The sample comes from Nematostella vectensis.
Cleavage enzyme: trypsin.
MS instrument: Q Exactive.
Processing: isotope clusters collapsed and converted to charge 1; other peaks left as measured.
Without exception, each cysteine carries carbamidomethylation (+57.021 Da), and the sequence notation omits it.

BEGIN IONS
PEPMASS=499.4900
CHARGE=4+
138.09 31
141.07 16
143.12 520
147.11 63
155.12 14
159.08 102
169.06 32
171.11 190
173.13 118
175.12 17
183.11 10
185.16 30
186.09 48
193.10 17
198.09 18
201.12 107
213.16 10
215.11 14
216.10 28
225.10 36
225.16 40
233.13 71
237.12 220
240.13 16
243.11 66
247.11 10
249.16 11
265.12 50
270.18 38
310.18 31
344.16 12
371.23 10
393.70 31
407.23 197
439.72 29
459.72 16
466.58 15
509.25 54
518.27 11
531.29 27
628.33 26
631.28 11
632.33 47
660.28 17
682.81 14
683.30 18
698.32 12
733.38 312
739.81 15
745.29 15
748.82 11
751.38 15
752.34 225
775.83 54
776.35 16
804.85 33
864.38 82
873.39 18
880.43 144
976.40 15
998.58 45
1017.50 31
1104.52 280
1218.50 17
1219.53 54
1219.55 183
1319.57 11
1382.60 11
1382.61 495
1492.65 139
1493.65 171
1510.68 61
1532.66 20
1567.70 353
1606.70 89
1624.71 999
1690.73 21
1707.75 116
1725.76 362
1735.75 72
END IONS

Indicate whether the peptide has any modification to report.
The answer is no.

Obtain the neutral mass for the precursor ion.
1993.931 Da, from (m/z − 1.00728) × 4.

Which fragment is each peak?
| m/z | ion |
|---|---|
| 1624.71 | y14 |
| 143.12 | a2 |
| 1382.61 | y11 |
| 1725.76 | y15 |
| 1567.70 | y13 |
| 1104.52 | y9 |
| 752.34 | y6 |
| 407.23 | y3 |
| 171.11 | b2 |
| 1219.55 | y10 |
| 1493.65 | y12-NH3 |
| 880.43 | y7 |
| 1492.65 | y12-H2O |
| 173.13 | internal VT-CO |
| 1707.75 | y15-H2O |
| 201.12 | internal VT |
| 159.08 | internal TG |
| 1606.70 | y14-H2O |
| 243.11 | internal GGQ |
| 147.11 | y1 |
| 1510.68 | y12 |
| 775.83 | y13-NH3^2 |
| 509.25 | y8^2 |
| 186.09 | internal GQ |
| 270.18 | b3 |
| 225.10 | internal SH |
| 1017.50 | y8 |
| 310.18 | y2 |
| 185.16 | internal LV-CO |
| 216.10 | internal TGG |
| 683.30 | y11-NH3^2 |
| 198.09 | internal TGG-H2O |
| 141.07 | internal TG-H2O |
| 682.81 | y11-H2O^2 |
| 344.16 | internal TGGQ |
| 518.27 | y4-NH3 |
| 213.16 | internal LV |
| 183.11 | internal VT-H2O |
| 371.23 | b4 |

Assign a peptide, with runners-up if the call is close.
1) GLVTGGQYDSHKGCQPYK | secure, 99%

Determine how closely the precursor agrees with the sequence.
The deviation from the calculated m/z of 499.4902 is -0.4 ppm.

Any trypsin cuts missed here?
Uncut after K12; total 1.

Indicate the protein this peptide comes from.
Peptidase C1A papain C-terminal domain-containing protein (NEMVEDRAFT_v1g191860, A7SNX0), residues 89 to 106.